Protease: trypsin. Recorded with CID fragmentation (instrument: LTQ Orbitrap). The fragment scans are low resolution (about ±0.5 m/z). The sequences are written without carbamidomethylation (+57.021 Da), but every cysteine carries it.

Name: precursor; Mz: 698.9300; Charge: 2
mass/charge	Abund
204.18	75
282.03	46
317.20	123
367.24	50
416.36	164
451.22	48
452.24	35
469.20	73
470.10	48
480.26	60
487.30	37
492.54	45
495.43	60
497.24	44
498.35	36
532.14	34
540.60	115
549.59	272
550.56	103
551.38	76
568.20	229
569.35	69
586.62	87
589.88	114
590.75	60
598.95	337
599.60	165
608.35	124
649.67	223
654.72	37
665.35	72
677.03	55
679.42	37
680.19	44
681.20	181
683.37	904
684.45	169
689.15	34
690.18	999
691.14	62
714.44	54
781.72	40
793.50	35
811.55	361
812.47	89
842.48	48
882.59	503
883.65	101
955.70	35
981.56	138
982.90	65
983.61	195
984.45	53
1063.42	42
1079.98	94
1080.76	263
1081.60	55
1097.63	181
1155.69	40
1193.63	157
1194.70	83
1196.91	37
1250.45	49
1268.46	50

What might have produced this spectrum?
VTVNTAKPGIVIGK
ID confidence: almost certain, 99%

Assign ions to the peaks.
204.18  y2
317.20  y3
416.36  y4
487.30  a5
492.54  y10 2+
497.24  b5-H2O
549.59  y11 2+
568.20  b6-H2O
589.88  y12-H2O 2+
598.95  y12 2+
649.67  y13 2+
683.37  y7
684.45  y7 M+1
690.18  prec-H2O 2+
714.44  b7
811.55  y8
812.47  y8 M+1
882.59  y9
883.65  y9 M+1
981.56  b10
983.61  y10
984.45  y10 M+1
1080.76  b11
1081.60  b11 M+1
1097.63  y11
1193.63  b12
1194.70  b12 M+1

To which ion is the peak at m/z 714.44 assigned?
That's b7 at m/z 714.44, in other words the first 7 residues (VTVNTAK), charge 1+.

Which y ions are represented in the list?
y2, y3, y4, y7, y8, y9, y10, y11, y12 and y13.